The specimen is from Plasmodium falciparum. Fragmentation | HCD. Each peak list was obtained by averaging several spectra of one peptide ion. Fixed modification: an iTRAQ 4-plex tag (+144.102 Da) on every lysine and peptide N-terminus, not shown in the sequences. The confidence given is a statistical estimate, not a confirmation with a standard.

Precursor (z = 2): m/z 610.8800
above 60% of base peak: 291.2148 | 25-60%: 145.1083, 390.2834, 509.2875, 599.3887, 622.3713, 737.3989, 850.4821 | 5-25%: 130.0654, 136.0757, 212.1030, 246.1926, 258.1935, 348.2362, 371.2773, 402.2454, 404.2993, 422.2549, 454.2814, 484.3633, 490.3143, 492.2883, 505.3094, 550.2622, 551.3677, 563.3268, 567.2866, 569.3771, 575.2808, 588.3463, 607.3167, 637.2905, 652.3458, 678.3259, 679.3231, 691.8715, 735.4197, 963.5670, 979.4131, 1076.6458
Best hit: LILDLSMK - 0.99
Chemical formula: C50[13C]6H101N11[15N]2O14S
Theoretical neutral mass: 1219.7454 Da
Share of listed intensity explained: 51%
Bond coverage: 7 of 7
Interpreted peaks: 291.2148 y1+, 422.2549 y2+, 509.2875 y3+, 622.3713 y4+, 737.3989 y5+, 850.4821 y6+, 963.5670 y7+, 258.1935 b1+, 371.2773 b2+, 484.3633 b3+, 599.3887 b4+, 145.1083 cleaved tag